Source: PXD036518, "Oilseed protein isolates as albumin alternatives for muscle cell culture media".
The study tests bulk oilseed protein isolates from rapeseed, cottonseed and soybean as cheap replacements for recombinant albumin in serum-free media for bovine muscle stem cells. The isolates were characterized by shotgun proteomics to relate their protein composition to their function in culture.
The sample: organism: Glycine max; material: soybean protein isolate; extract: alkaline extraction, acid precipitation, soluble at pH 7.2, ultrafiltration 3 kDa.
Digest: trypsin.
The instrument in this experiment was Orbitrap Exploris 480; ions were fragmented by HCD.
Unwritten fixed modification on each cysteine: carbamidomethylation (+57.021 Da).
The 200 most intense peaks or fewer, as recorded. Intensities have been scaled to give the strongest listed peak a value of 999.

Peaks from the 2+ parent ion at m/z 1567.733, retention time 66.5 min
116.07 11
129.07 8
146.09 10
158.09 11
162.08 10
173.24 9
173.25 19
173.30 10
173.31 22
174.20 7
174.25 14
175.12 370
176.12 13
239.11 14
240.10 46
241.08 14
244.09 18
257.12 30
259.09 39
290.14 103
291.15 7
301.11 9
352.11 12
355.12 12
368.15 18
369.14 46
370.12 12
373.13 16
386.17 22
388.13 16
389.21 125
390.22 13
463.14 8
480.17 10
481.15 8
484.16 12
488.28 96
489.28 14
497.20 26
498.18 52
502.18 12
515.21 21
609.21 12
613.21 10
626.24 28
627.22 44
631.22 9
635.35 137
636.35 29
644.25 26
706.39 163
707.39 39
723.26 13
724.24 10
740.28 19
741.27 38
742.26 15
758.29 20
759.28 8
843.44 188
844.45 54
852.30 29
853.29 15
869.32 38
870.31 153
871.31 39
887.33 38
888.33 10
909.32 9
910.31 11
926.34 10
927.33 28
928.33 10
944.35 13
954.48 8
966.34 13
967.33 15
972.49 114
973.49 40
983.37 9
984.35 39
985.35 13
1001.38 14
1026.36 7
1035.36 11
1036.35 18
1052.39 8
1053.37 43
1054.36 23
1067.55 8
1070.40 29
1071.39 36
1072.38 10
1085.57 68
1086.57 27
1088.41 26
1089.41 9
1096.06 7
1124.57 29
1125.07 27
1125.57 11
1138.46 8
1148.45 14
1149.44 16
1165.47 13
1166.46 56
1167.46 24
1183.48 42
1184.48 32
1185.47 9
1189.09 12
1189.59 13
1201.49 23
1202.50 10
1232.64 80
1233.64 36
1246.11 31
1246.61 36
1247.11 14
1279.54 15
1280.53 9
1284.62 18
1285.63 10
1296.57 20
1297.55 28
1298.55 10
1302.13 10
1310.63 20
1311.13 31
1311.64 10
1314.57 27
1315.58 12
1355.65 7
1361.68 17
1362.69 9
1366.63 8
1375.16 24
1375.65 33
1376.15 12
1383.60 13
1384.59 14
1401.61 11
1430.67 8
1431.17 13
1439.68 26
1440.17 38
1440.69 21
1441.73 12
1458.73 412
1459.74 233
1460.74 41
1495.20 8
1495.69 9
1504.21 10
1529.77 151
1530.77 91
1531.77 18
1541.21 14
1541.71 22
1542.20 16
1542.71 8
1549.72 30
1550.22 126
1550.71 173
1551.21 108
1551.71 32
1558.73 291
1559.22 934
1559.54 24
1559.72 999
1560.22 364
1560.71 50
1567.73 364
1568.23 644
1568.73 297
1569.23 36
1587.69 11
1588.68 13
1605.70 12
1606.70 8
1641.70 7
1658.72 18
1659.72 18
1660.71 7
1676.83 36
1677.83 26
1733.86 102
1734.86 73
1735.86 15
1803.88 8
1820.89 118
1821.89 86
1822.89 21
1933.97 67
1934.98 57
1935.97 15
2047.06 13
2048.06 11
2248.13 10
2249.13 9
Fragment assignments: 175.12: y1, 290.14: y2, 389.21: y3, 488.28: y4, 635.35: y5, 706.39: y6, 843.44: y7, 972.49: y8, 1085.57: y9, 1232.64: y10, 1361.68: y11, 1458.73: y12, 1529.77: y13, 1676.83: y14, 1733.86: y15, 1820.89: y16, 1933.97: y17, 2047.06: y18, 1067.55: y19++, 1096.06: y20++, 2248.13: y21, 1124.57: y21++, 1189.09: y22++, 1246.11: y23++, 1310.63: y24++, 1375.16: y25++, 1439.68: y26++, 257.12: b2, 386.17: b3, 515.21: b4, 644.25: b5, 758.29: b6, 887.33: b7, 944.35: b8, 1001.38: b9, 1088.41: b10, 1201.49: b11, 1314.57: b12, 1401.61: b13, 1605.70: b15, 158.09: y1-NH3, 954.48: y8-H2O, 1803.88: y16-NH3, 1302.13: y24-NH3++, 1366.63: y25-NH3++, 1430.67: y26-H2O++, 1495.20: y27-NH3++, 239.11: b2-H2O, 240.10: b2-NH3, 368.15: b3-H2O, 369.14: b3-NH3, 497.20: b4-H2O, 498.18: b4-NH3, 626.24: b5-H2O, 627.22: b5-NH3, 740.28: b6-H2O, 741.27: b6-NH3, 869.32: b7-H2O, 870.31: b7-NH3, 926.34: b8-H2O, 927.33: b8-NH3, 983.37: b9-H2O, 984.35: b9-NH3, 1070.40: b10-H2O, 1071.39: b10-NH3, 1183.48: b11-H2O, 1296.57: b12-H2O, 1297.55: b12-NH3, 1383.60: b13-H2O, 1384.59: b13-NH3, 1587.69: b15-H2O, 1588.68: b15-NH3, 1658.72: b16-H2O, 1558.73: parent-H2O++, 1559.22: parent-NH3++, 1567.73: parent++, 241.08: internal-EE-H2O, 244.09: internal-EN, 259.09: internal-EE, 301.11: internal-NEG, 355.12: internal-EEN-H2O, 373.13: internal-EEN, 388.13: internal-EEE, 502.18: internal-EEEN, 176.12: y1 iso1, 291.15: y2 iso1, 390.22: y3 iso1, 489.28: y4 iso1, 636.35: y5 iso1, 707.39: y6 iso1, 844.45: y7 iso1, 871.31: b7-NH3 iso1, 888.33: b7 iso1, 928.33: b8-NH3 iso1, 973.49: y8 iso1, 985.35: b9-NH3 iso1, 1072.38: b10-NH3 iso1, 1086.57: y9 iso1, 1089.41: b10 iso1, 1125.07: y21++ iso1, 1125.57: y21++ iso2, 1184.48: b11-H2O iso1, 1185.47: b11-H2O iso2, 1189.59: y22++ iso1, 1202.50: b11 iso1, 1233.64: y10 iso1, 1246.61: y23++ iso1, 1247.11: y23++ iso2, 1298.55: b12-NH3 iso1, 1311.13: y24++ iso1, 1311.64: y24++ iso2, 1315.58: b12 iso1, 1362.69: y11 iso1, 1375.65: y25++ iso1, 1376.15: y25++ iso2, 1431.17: y26-H2O++ iso1, 1440.17: y26++ iso1, 1459.74: y12 iso1, 1460.74: y12 iso2, 1495.69: y27-NH3++ iso1, 1530.77: y13 iso1, 1531.77: y13 iso2, 1559.72: parent-NH3++ iso1, 1560.22: parent-NH3++ iso2, 1560.71: parent-NH3++ iso3, 1568.23: parent++ iso1, 1568.73: parent++ iso2, 1569.23: parent++ iso3, 1606.70: b15 iso1, 1659.72: b16-H2O iso1, 1660.71: b16-H2O iso2, 1677.83: y14 iso1, 1734.86: y15 iso1, 1735.86: y15 iso2, 1821.89: y16 iso1, 1822.89: y16 iso2, 1934.98: y17 iso1, 1935.97: y17 iso2, 2048.06: y18 iso1, 2249.13: y21 iso1
What it could be:
1) QQEEENEGGSILSGFAPEFLEHAFVVDR (prob. 99%)
Backbone bonds with an ion: 26 of 27 | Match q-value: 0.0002 | Protein match: Glycinin G3 (GY3, P11828) | Residues: 209-236 | Taxon: Glycine max | Observed mass: 3133.451 Da